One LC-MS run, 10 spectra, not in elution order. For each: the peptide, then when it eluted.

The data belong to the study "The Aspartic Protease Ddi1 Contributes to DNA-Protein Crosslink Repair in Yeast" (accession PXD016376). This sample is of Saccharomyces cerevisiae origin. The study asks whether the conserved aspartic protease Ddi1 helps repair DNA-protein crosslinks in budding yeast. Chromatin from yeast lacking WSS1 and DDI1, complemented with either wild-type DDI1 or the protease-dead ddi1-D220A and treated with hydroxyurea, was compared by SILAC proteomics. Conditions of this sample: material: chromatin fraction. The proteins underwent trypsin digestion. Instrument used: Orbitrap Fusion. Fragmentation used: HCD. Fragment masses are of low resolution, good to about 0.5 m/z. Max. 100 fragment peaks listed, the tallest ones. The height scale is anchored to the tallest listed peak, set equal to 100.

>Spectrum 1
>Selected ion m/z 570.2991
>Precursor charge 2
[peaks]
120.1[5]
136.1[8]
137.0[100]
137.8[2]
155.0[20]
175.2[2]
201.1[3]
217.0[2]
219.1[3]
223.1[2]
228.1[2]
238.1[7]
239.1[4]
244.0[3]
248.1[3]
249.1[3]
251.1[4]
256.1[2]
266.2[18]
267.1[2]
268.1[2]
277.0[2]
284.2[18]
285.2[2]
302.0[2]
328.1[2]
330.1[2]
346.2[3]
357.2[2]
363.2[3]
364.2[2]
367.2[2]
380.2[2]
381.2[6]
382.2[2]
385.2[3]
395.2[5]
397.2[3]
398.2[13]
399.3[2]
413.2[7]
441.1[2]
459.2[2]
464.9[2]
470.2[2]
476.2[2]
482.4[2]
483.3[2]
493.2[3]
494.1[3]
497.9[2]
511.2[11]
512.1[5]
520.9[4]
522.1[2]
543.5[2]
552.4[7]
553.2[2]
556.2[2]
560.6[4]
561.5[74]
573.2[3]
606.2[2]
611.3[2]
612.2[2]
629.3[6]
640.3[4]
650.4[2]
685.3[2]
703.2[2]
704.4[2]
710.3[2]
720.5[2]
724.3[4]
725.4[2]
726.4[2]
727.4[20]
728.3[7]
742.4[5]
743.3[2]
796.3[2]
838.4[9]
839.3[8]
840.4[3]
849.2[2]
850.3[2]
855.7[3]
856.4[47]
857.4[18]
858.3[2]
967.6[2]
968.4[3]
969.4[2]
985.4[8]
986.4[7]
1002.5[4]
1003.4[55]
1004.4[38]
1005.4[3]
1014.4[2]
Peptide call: K(+8)FESELNEK(+8)
Confidence: very strong, 99%
Matched peaks:
ion	m/z
y1-H2O	137.0
parent-H2O++	561.5
y8	1003.4
y7	856.4
y8 isotope	1004.4
y6	727.4
y1	155.0
b2-H2O or y2-H2O	266.2
y7 isotope	857.4
y2 or b2	284.2
y3	398.2
y4	511.2
b7-H2O or y7-H2O	838.4
b8	985.4
b3	413.2
y6 isotope	728.3
b5	629.3
y3-NH3	381.2
b3-H2O	395.2
b6	742.4
imm(F)	120.1
y4 isotope	512.1
y5	640.3
b8-NH3	968.4
a3	385.2
y6-NH3	710.3
b5-H2O	611.3
b6 isotope	743.3
y3-H2O	380.2
y3 isotope	399.3
y3-NH3 isotope	382.2
RT (min): 18.0

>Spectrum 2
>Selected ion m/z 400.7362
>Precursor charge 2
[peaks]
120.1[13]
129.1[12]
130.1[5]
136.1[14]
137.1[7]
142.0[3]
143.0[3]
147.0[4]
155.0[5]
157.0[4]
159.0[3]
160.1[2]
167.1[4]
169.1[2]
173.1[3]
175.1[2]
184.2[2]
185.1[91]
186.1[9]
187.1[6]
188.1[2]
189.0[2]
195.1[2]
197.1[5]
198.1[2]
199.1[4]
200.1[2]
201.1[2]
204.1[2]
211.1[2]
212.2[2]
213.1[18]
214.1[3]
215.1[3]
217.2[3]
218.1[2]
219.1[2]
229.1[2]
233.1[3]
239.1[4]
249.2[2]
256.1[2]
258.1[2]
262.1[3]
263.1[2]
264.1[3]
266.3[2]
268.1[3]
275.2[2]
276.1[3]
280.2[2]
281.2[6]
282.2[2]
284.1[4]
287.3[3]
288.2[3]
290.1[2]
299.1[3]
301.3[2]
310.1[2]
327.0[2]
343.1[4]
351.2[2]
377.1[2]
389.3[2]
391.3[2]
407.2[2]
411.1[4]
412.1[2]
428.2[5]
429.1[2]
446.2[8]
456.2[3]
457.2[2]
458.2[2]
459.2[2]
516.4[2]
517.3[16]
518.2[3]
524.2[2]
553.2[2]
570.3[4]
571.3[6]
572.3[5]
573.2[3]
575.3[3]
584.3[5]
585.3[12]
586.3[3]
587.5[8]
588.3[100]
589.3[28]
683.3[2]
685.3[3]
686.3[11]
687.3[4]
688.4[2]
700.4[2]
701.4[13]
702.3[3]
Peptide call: VIAAFNR(+10)
Confidence: very strong, 99%
Matched peaks:
ion	m/z
y5	588.3
y1 or a2	185.1
y5 isotope	589.3
b2	213.1
y4	517.3
y6	701.4
imm(F)	120.1
y3	446.2
y5-NH3	571.3
y2-H2O	281.2
y3-H2O	428.2
b3	284.1
y1-H2O	167.1
y4 isotope	518.2
y6 isotope	702.3
y2	299.1
b3-H2O	266.3
y3-H2O isotope	429.1
RT (min): 29.0

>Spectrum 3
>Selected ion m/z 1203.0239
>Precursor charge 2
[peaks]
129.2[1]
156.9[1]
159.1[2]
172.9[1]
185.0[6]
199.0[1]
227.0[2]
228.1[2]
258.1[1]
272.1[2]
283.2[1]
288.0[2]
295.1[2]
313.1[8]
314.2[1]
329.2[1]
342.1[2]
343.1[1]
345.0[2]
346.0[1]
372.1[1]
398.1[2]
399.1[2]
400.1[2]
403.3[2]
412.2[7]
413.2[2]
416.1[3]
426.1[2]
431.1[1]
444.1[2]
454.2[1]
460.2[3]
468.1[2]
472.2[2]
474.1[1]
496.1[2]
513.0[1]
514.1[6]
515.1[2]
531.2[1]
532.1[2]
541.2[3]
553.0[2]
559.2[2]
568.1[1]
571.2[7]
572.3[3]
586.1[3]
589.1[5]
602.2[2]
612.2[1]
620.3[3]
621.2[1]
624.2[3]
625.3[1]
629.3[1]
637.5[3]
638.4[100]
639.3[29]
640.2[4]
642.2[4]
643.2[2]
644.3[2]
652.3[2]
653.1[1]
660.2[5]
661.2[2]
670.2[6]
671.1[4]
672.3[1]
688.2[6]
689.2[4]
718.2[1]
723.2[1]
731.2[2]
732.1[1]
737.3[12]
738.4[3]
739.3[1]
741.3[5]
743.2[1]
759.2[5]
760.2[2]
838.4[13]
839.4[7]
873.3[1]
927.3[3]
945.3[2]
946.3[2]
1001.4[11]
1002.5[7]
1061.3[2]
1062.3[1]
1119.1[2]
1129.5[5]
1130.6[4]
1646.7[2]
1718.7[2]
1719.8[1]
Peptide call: EDDGDGVAWDSEQYTVPEVQR(+10)
Confidence: very strong, 99%
Matched peaks:
ion	m/z
y5	638.4
y5 isotope	639.3
y7	838.4
y6	737.3
y8	1001.4
y2	313.1
y3	412.2
b6-H2O	571.2
y7 isotope	839.4
y8 isotope	1002.5
y1	185.0
b7-H2O	670.2
b7	688.2
b5-H2O	514.1
b8	759.2
a7	660.2
b6	589.1
b8-H2O	741.3
y9	1129.5
b7 isotope	689.2
b7-H2O isotope	671.1
y5-H2O	620.3
y6 isotope	738.4
y4	541.2
b9-H2O	927.3
b6-H2O isotope	572.3
b5	532.1
b9	945.3
imm(W)	159.1
b4-H2O	399.1
b2-H2O	227.0
y3 isotope	413.2
b5-H2O isotope	515.1
b8 isotope	760.2
b9 isotope	946.3
y5-H2O isotope	621.2
RT (min): 56.7

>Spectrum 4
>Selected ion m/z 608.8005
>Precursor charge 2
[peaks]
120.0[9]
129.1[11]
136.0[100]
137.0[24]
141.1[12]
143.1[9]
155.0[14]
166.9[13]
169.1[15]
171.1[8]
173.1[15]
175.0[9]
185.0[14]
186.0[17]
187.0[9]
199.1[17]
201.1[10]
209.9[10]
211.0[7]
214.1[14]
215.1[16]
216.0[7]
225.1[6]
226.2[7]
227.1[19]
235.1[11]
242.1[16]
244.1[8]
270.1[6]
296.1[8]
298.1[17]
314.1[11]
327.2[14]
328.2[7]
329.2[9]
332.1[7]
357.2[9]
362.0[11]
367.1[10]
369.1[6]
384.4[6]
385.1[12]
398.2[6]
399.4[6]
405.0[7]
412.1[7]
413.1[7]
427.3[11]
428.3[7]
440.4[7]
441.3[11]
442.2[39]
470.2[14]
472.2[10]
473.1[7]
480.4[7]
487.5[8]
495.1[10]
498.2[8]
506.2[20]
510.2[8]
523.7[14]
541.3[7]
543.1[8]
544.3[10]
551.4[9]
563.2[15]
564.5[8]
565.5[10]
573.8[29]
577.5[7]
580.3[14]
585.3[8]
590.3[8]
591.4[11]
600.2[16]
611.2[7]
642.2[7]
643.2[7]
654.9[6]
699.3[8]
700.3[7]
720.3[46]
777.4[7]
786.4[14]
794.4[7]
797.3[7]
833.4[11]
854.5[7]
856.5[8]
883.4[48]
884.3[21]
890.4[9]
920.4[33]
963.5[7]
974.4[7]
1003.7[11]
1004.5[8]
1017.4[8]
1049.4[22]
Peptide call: LGYPSNIDDSK(+8)
Confidence: very strong, 99%
Matched peaks:
ion	m/z
imm(Y)	136.0
y8	883.4
y8++	442.2
y8 isotope	884.3
y2	242.1
y9++	523.7
y7	786.4
y1	155.0
y4	472.2
y3	357.2
a2	143.1
b2	171.1
y5	585.3
y6	699.3
y2-NH3	225.1
RT (min): 33.4

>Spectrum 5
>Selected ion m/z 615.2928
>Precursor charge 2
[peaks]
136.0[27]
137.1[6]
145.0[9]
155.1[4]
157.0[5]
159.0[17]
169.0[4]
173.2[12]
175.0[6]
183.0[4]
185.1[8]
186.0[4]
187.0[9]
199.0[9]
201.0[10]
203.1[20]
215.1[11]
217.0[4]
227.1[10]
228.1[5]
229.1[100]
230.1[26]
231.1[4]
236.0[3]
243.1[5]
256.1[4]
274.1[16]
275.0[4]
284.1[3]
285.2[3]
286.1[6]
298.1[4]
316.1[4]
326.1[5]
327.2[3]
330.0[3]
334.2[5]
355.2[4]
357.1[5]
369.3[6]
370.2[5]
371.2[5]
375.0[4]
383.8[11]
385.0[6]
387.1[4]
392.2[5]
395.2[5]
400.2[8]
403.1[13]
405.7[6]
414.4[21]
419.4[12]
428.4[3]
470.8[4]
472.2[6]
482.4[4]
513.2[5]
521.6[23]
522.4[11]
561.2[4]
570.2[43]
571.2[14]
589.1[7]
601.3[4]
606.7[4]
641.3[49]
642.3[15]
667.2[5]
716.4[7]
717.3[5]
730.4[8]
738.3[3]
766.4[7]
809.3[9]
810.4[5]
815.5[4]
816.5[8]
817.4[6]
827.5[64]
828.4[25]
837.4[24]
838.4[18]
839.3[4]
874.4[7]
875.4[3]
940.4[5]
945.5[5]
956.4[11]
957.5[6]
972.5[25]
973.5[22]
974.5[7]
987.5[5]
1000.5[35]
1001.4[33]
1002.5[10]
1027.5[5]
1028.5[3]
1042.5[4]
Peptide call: SDAEWAGINTR(+10)
Confidence: very strong, 99%
Matched peaks:
ion	m/z
y7	827.5
y6	641.3
y5	570.2
y7 isotope	828.4
y7++	414.4
b2	203.1
imm(W)	159.0
b3	274.1
y6 isotope	642.3
b4	403.1
y8	956.4
y7-H2O	809.3
y1	185.1
y3	400.2
b5	589.1
y8 isotope	957.5
a2	175.0
b4-H2O	385.0
y2	286.1
y4	513.2
b3-H2O	256.1
a4	375.0
a5	561.2
RT (min): 38.2

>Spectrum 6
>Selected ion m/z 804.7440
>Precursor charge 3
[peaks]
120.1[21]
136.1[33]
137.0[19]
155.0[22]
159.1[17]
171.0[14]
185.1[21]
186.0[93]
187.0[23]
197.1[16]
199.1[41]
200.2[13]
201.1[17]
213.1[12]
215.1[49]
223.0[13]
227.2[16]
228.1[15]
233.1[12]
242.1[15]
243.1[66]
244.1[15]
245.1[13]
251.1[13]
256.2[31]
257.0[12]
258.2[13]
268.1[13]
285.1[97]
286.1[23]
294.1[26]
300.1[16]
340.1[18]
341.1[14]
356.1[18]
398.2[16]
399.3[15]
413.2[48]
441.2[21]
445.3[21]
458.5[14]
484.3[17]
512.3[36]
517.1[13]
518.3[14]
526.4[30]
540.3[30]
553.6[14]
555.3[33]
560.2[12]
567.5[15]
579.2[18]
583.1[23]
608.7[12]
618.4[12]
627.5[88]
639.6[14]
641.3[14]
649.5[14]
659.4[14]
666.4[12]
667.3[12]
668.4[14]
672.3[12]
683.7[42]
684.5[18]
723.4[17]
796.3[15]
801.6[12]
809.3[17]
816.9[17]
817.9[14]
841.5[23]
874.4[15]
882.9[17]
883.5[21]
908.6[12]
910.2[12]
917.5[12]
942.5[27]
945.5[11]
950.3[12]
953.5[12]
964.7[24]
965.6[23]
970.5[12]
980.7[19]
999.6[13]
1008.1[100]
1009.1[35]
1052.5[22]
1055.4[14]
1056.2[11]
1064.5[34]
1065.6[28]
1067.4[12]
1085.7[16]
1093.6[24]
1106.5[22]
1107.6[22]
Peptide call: ANVISYFGDLLIHADDLPSDTK(+8)
Confidence: very strong, 99%
Matched peaks:
ion	m/z
y18++	1008.1
b3	285.1
b2	186.0
y19++	1064.5
imm(Y)	136.1
y5	555.3
y2	256.2
y15+++	540.3
y17++	964.7
y1	155.0
y10	1106.5
imm(F)	120.1
y16++	882.9
y15++	809.3
y13++	723.4
b4	398.2
y6	668.4
b3-NH3	268.1
RT (min): 73.9

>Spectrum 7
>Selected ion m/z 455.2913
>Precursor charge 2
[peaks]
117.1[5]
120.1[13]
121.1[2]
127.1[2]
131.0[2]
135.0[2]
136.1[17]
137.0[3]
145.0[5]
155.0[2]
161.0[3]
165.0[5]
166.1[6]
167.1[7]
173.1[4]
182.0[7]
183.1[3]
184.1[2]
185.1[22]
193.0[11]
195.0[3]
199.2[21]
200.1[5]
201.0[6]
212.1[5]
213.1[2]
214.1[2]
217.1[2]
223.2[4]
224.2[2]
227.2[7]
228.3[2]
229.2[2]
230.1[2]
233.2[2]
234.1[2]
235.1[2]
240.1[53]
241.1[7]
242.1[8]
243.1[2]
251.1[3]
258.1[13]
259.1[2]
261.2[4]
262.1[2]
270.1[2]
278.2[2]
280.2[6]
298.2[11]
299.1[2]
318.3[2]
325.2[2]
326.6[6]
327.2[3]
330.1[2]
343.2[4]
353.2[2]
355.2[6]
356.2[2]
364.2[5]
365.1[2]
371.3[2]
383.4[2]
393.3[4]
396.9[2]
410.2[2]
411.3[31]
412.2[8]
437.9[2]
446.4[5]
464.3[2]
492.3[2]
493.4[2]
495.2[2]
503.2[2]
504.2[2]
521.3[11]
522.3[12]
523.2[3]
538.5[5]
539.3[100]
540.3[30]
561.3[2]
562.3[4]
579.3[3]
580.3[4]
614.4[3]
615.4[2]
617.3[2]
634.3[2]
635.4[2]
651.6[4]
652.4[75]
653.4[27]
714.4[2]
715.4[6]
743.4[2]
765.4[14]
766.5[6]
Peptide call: GSLIQLLR(+10)
Confidence: very strong, 99%
Matched peaks:
ion	m/z
y4	539.3
y5	652.4
b3-H2O	240.1
y3	411.3
y4 isotope	540.3
y5 isotope	653.4
y1	185.1
y6	765.4
b3	258.1
y4-NH3	522.3
y2	298.2
y4-H2O	521.3
y3 isotope	412.2
y1-H2O	167.1
y6 isotope	766.5
y2-H2O	280.2
b2	145.0
a2	117.1
y3-H2O	393.3
y4-NH3 isotope	523.2
b4	371.3
b4-H2O	353.2
b2-H2O	127.1
RT (min): 51.9

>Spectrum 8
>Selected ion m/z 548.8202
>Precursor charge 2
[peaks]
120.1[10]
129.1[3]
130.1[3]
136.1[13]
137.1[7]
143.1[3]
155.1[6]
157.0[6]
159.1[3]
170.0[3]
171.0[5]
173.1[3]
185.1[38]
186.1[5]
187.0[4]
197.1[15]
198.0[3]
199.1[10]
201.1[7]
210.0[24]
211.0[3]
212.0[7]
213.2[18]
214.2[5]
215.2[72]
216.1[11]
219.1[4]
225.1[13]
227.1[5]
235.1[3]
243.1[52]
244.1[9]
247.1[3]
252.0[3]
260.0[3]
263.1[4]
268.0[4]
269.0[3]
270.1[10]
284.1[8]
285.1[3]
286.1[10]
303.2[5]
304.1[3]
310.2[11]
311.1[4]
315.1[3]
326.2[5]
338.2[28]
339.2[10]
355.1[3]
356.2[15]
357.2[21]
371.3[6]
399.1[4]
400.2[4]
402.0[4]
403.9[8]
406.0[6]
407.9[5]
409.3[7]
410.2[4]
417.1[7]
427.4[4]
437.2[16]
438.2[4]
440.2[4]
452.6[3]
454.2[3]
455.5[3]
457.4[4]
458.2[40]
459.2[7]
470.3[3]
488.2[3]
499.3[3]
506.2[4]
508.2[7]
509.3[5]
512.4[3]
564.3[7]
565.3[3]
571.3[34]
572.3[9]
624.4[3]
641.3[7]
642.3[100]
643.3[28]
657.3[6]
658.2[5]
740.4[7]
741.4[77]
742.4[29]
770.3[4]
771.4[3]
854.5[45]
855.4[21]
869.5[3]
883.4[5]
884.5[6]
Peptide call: ELIVAITSDK(+8)
Confidence: very strong, 99%
Matched peaks:
ion	m/z
y6	642.3
y7	741.4
a2	215.2
b2	243.1
y8	854.5
y4	458.2
y5	571.3
y7 isotope	742.4
y6 isotope	643.3
b3-H2O	338.2
y3	357.2
y8 isotope	855.4
b4-H2O	437.2
b3	356.2
b2-H2O	225.1
y2	270.1
y5++	286.1
y5 isotope	572.3
b7	740.4
y4 isotope	459.2
y1	155.1
y4-H2O	440.2
b4-H2O isotope	438.2
RT (min): 44.7

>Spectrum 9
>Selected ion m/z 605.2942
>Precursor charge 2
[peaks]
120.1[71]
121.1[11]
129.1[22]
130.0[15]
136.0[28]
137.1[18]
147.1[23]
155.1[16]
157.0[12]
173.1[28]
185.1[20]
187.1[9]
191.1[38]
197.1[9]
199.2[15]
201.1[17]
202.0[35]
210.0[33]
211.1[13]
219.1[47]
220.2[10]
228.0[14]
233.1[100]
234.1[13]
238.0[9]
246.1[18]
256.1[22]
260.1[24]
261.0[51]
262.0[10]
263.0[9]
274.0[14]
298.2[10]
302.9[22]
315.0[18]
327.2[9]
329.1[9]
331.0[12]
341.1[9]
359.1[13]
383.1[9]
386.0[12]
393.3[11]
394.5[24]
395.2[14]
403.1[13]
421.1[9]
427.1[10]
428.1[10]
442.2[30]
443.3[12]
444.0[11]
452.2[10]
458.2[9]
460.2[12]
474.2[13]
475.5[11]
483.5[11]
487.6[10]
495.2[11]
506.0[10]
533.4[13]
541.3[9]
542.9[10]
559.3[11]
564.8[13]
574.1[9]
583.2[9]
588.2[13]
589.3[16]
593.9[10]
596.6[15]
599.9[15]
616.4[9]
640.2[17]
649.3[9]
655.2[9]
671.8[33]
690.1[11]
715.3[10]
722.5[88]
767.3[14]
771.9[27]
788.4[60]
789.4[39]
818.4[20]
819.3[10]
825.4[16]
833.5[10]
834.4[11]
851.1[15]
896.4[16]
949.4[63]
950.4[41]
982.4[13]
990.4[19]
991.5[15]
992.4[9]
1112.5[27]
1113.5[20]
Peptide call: PYMNDETVIK
Confidence: very strong, 99%
Matched peaks:
ion	m/z
a2	233.1
y8	949.4
b2	261.0
y4-H2O	442.2
imm(Y)	136.0
y9	1112.5
y2	260.1
y1	147.1
y1-H2O	129.1
y7	818.4
y9 isotope	1113.5
y5	589.3
y3	359.1
y4	460.2
y7 isotope	819.3
RT (min): 35.5

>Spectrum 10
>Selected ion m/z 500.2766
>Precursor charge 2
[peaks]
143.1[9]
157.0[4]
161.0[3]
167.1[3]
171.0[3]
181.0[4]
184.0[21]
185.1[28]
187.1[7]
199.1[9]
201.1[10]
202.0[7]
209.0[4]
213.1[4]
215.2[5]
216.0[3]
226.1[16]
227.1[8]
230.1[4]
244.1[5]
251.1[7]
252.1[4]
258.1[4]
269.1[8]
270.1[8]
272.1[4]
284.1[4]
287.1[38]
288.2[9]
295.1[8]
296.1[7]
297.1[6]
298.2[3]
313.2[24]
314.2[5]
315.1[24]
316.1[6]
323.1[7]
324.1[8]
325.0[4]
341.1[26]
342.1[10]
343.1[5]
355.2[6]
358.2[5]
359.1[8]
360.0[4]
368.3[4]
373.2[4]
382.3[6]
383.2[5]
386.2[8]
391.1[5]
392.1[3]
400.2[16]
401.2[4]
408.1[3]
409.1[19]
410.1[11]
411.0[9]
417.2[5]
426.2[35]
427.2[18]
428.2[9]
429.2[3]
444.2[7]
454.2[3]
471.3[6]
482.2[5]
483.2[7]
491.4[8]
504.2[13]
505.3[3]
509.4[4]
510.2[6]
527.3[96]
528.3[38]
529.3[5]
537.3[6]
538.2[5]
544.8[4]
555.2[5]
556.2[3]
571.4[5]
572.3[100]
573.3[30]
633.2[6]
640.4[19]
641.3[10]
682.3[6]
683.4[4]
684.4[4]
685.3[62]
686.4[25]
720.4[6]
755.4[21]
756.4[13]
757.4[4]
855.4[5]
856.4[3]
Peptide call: GSGLIAGATSR(+10)
Confidence: very strong, 99%
Matched peaks:
ion	m/z
y6	572.3
y7	685.3
y6++ or a4	287.1
y4-H2O	426.2
y6 isotope	573.3
y1	185.1
y7 isotope	686.4
b4	315.1
b3-H2O	184.0
a5 or y8++	400.2
parent-H2O++	491.4
y5-H2O	483.2
y4	444.2
y3-H2O	355.2
y9	855.4
y2	272.1
y3	373.2
y9 isotope	856.4
RT (min): 26.1